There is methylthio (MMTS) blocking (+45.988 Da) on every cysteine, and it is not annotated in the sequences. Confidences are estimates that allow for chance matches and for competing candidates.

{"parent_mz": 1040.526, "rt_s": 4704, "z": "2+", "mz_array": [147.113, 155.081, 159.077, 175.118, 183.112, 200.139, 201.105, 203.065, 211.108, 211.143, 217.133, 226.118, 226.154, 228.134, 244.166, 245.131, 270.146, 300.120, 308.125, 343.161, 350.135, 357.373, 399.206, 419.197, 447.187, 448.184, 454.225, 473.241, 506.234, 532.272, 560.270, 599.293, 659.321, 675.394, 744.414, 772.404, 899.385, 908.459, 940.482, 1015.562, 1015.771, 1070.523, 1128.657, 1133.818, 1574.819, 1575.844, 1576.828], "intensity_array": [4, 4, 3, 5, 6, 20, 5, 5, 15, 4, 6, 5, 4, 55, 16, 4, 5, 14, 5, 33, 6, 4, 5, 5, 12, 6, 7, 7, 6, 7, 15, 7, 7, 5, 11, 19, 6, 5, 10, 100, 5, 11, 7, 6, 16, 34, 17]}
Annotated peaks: {"y1": 147.113, "int(GP)": 155.081, "a2": 200.139, "int(SD)": 203.065, "b2-NH3": 211.108, "int(IP)": 211.143, "int(PF-CO)": 217.133, "y2-H2O": 226.154, "b2": 228.134, "y2": 244.166, "int(PF)": 245.131, "int(PSD)": 300.120, "b3": 343.161, "int(SDF)": 350.135, "int(PPFG)": 399.206, "int(PSDF)": 447.187, "int(DFIP)": 473.241, "int(PSDFI)": 560.270, "int(PPFGPY)": 659.321, "y9": 1015.562, "y10": 1128.657, "y14": 1574.819}
Best match: NLDYPSDFIPPFGPYLPK (prob. 0.90)
Modifications: none | Molecular formula: C102H142N20O27 | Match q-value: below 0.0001 | Taxon: Diaphorina citri | Measured neutral mass: 2079.037 Da | Residues the ladder does not order: N1-L2, P5-F8, P10-L16

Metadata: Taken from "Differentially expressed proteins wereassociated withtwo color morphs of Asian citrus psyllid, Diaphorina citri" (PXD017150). The sample under study is from Diaphorina citri. The peptides come from proteins digested with trypsin. What were the spectra measured on? Q Exactive.